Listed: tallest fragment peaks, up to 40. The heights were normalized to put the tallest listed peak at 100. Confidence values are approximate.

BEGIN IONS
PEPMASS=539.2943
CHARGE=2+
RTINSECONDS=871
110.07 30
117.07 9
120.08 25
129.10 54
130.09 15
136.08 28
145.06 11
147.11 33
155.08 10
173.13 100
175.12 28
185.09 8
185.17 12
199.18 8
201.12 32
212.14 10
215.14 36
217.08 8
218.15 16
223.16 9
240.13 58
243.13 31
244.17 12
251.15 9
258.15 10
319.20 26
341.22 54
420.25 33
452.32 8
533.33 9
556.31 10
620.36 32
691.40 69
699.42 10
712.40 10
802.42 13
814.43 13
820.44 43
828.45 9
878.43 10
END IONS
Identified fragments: y1 +K at 147.11, y2 +A at 218.15, y3 +T at 319.20, y4 +T at 420.25, y5 +I at 533.33, y6 +S at 620.36, y7 +A at 691.40, y8 +E at 820.44, b2 +GS at 145.06, b3 +L at 258.15, y1-H2O at 129.10, y1-NH3 at 130.09, y2-NH3 at 201.12, b3-H2O at 240.13, a2 at 117.07, int IT at 215.14, int LE at 243.13
Peptide candidates:
* GSLEASITTAK	0.99
Molecular formula: C45H80N12O18 | Monoisotopic mass: 1076.5714 Da | Bonds covered: 9 of 10 | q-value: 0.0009 | Neutral mass: 1076.574 Da

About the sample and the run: Peptides were produced with trypsin as the protease. Instrument: Q Exactive.